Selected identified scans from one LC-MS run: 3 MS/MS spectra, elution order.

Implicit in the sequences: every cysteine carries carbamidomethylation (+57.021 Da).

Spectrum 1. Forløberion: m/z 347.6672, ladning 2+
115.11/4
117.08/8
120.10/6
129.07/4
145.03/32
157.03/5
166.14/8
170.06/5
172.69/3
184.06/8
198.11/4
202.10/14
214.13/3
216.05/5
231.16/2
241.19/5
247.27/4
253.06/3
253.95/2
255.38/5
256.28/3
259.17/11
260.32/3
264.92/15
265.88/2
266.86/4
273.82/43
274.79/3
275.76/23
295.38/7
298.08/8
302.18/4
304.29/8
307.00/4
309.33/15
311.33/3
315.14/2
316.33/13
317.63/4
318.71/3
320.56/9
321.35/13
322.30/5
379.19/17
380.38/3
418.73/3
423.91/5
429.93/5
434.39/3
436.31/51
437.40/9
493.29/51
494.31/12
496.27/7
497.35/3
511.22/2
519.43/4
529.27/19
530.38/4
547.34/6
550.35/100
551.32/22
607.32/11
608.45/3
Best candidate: SGGGGGRF
Confidence: confident, 99%
Alternatives: -
Formula: C28H43N11O10; Calculated monoisotopic mass: 693.3194 Da; Explained intensity: 64%; Bonds covered: 6 of 7; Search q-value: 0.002; Protein's organism: Homo sapiens; Neutral mass: 693.320 Da
Ion assignments:
- 166.14: y1
- 379.19: y3
- 436.31: y4
- 493.29: y5
- 550.35: y6
- 275.76: y6^2+
- 607.32: y7
- 145.03: b2
- 202.10: b3
- 259.17: b4
- 529.27: b7
- 184.06: b3-18
- 241.19: b4-18
- 511.22: b7-18
- 117.08: a2
- 304.29: y7^2+ or y2-18
- 120.10: imm F
- 380.38: y3 isotope
- 437.40: y4 isotope
- 494.31: y5 isotope
- 530.38: b7 isotope
- 551.32: y6 isotope
- 608.45: y7 isotope

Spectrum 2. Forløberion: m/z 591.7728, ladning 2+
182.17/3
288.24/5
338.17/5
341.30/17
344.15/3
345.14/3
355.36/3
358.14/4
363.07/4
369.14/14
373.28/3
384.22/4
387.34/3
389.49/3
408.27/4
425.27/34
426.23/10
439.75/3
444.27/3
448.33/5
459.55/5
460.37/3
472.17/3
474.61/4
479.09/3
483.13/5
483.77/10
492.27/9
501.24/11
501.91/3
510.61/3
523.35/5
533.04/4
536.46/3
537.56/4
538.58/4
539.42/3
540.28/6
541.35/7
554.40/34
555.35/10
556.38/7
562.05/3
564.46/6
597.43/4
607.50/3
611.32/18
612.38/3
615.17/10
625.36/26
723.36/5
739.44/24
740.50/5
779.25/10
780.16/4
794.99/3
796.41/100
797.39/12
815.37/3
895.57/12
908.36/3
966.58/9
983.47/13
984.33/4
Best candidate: ESAVGNAESRY
Confidence: confident, 99%
Alternatives: -
Formula: C48H75N15O20; Calculated monoisotopic mass: 1181.5313 Da; Explained intensity: 68%; Bonds covered: 8 of 10; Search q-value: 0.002; Protein's organism: Streptomyces avidinii; Neutral mass: 1181.531 Da
Ion assignments:
- 182.17: y1
- 425.27: y3
- 554.40: y4
- 625.36: y5
- 739.44: y6
- 796.41: y7
- 895.57: y8
- 448.33: y8^2+
- 966.58: y9
- 483.77: y9^2+
- 288.24: b3
- 387.34: b4
- 444.27: b5
- 501.24: b10^2+
- 408.27: y3-17
- 369.14: b4-18
- 540.28: b6-18
- 541.35: b6-17
- 611.32: b7-18
- 983.47: b10-18
- 426.23: y3 isotope
- 555.35: y4 isotope
- 797.39: y7 isotope
- 984.33: b10-18 isotope

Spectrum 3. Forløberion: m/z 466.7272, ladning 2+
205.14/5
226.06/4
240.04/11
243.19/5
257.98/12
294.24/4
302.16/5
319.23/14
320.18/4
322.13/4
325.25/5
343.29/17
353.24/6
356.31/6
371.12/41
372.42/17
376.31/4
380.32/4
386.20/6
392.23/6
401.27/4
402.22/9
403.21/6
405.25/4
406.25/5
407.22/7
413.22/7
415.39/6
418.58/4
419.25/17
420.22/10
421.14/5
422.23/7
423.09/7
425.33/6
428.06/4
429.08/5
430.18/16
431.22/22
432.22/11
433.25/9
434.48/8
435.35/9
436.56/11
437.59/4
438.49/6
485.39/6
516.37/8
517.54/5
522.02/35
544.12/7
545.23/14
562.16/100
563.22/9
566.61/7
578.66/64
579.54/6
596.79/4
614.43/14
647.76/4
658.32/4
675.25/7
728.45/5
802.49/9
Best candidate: GSLINENW
Confidence: confident, 99%
Alternatives: -
Formula: C41H61N11O14; Calculated monoisotopic mass: 931.4399 Da; Explained intensity: 41%; Bonds covered: 4 of 7; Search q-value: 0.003; Protein's organism: Bos taurus; Neutral mass: 931.440 Da
Ion assignments:
- 205.14: y1
- 319.23: y2
- 562.16: y4
- 675.25: y5
- 257.98: b3
- 371.12: b4
- 614.43: b6
- 430.18: y3-18
- 431.22: y3-17
- 544.12: y4-18
- 545.23: y4-17
- 658.32: y5-17
- 240.04: b3-18
- 353.24: b4-18
- 563.22: y4 isotope

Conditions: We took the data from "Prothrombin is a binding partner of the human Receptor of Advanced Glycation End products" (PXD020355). Derived from Homo sapiens. Pull-down from human plasma with the RAGE ectodomain, SDS-PAGE, in-gel reduction/alkylation, sequential trypsin then chymotrypsin digestion; nanoLC on a C18 PepMap column, LTQ-Orbitrap XL, positive ESI, DDA with top-9 CID. The sample: material: plasma; extract: pull-down eluate, SDS-PAGE gel band, trypsin and chymotrypsin in-gel digest; fraction: gel spot 35. Cleaved with chymotrypsin. MS2 fragmentation method: CID. Low-resolution MS/MS; allow 0.5 m/z on fragment masses.